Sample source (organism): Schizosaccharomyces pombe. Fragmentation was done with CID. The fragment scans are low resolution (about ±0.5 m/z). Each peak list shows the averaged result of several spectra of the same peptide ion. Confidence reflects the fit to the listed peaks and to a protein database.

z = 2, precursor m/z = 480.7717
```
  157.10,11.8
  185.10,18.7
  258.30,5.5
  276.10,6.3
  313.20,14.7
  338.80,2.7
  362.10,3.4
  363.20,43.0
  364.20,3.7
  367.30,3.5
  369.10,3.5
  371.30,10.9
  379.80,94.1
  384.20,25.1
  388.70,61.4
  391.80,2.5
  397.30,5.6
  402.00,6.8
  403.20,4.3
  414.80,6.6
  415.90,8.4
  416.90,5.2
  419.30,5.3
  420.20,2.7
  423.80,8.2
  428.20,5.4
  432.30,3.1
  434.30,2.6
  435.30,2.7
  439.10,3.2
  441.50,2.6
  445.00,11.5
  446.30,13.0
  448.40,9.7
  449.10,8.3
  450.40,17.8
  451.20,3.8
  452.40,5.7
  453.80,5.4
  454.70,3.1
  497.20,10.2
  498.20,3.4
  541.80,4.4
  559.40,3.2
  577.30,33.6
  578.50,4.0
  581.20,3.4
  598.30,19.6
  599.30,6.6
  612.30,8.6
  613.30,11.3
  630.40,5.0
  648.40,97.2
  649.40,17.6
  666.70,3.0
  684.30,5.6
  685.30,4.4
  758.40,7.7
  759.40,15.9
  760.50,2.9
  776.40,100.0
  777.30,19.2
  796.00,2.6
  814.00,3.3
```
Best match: ALQALTSEK [99%]
Modifications: none; Monoisotopic mass: 959.5288 Da; Backbone bonds with an ion: 6 of 8; Protein: Protein urg3 (urg3, Q9US42); Position in protein: 161-169; Residues whose order the peaks leave open: A1-L2, E8-K9
Peak annotations: 276.10 -> y2+, 363.20 -> y3+, 577.30 -> y5+, 648.40 -> y6+, 776.40 -> y7+, 388.70 -> y7++, 185.10 -> b2+, 313.20 -> b3+, 384.20 -> b4+, 497.20 -> b5+, 598.30 -> b6+, 446.30 -> y4-H2O+, 630.40 -> y6-H2O+, 758.40 -> y7-H2O+, 759.40 -> y7-NH3+, 379.80 -> y7-H2O++, 157.10 -> a2+, 364.20 -> y3+ M+1, 498.20 -> b5+ M+1, 599.30 -> b6+ M+1, 649.40 -> y6+ M+1, 760.50 -> y7-NH3+ M+1, 777.30 -> y7+ M+1